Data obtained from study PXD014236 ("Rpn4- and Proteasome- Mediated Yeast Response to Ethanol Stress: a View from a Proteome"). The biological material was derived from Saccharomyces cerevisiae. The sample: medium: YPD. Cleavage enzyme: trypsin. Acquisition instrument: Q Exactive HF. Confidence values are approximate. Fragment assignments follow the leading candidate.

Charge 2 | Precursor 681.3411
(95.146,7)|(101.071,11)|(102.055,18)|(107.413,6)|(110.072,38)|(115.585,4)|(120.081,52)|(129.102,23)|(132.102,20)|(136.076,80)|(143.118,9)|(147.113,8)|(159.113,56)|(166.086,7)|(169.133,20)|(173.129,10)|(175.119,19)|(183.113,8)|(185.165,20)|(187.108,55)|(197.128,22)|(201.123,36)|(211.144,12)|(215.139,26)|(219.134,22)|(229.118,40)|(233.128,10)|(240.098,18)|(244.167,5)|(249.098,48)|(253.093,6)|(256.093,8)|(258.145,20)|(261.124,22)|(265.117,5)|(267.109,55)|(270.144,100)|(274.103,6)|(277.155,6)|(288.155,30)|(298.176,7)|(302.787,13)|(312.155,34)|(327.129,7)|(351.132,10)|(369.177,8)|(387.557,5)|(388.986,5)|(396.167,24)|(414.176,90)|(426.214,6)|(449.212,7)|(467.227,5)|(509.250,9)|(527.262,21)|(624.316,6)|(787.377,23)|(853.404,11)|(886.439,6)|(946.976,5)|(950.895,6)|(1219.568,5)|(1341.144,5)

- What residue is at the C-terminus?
  The residue is leucine or isoleucine (L/I).

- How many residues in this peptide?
  11 residues.

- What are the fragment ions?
  414.176 -> b3 | 136.076 -> immonium Y | 267.109 -> b2 | 120.081 -> immonium F | 249.098 -> b2-H2O | 229.118 -> int VE | 110.072 -> immonium H | 201.123 -> y2-H2O | 396.167 -> b3-H2O | 787.377 -> b6 | 261.124 -> int PY | 219.134 -> y2 | 527.262 -> b4 | 132.102 -> y1 | 102.055 -> a1 | 211.144 -> int LP | 101.071 -> immonium Q | 233.128 -> int PY-CO | 509.250 -> b4-H2O | 624.316 -> b5 | 886.439 -> b7

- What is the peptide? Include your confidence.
  EHFLPYVEQSL (99%)

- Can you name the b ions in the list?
  b2, b3, b4, b5, b6 and b7.